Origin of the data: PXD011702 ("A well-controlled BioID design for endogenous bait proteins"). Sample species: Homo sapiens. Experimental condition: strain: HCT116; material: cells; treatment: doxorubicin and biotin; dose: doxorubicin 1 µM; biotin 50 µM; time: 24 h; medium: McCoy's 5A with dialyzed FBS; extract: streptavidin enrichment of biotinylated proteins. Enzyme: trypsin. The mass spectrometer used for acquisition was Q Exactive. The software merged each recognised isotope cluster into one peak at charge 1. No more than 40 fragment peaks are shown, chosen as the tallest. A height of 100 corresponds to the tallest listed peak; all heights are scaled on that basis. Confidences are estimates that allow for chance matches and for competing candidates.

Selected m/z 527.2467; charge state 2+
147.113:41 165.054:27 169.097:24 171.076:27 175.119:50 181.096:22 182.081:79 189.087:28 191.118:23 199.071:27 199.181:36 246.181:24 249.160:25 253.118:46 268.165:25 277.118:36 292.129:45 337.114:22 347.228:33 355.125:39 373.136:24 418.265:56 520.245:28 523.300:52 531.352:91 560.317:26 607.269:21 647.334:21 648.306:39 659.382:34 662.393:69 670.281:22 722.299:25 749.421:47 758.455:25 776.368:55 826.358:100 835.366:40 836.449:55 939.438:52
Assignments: y1 175.12, y4 520.25, y5 607.27, y6 722.30, y7 835.37, a2 191.12
Likeliest peptide: FALDSEESR (prob. 85%)
Elemental formula: C44H68N12O18
Calculated mass: 1052.4775 Da
Precursor error: +1.3 ppm
Bonds covered: 5 of 8
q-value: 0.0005
Protein's organism: Homo sapiens
Neutral mass: 1052.479 Da
Termini: one end was not made by the enzyme